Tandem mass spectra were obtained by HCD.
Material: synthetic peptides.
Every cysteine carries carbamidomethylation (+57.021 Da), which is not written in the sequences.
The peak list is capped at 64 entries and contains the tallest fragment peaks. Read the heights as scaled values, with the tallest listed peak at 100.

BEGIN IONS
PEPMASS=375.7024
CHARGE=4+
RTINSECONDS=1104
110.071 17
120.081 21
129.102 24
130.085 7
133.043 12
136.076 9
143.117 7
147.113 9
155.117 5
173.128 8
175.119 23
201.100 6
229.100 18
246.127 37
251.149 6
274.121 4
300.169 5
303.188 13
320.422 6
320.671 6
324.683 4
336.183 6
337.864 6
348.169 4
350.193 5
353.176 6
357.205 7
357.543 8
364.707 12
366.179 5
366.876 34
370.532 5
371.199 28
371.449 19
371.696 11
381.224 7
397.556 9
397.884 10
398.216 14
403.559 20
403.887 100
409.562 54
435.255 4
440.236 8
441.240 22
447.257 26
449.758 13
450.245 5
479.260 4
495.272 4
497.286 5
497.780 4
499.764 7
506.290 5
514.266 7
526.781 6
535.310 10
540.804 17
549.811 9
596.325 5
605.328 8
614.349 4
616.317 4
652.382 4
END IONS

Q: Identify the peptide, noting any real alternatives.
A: CLQSLARPGARDR
Match probability: 98%

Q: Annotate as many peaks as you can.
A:
| m/z | ion |
|---|---|
| 409.562 | y11+++ |
| 246.127 | a2 |
| 366.876 | y10+++ |
| 371.199 | precursor-H2O++++ |
| 447.257 | y12+++ |
| 175.119 | y1 |
| 441.240 | y8-NH3++ |
| 371.449 | precursor-NH3++++ |
| 540.804 | y10-H2O++ |
| 449.758 | y8++ |
| 133.043 | a1 |
| 371.696 | precursor-NH3++++ M+1 |
| 549.811 | y10++ |
| 605.328 | y11-NH3++ |
| 337.864 | y9+++ |
| 336.183 | y6++ |
| 506.290 | y9++ |
| 300.169 | y8+++ |
| 497.286 | y9-H2O++ |
| 274.121 | b2 |
| 497.780 | y9-NH3++ |

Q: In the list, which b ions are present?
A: b2.

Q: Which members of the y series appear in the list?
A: y1, y6, y8, y9, y10, y11 and y12.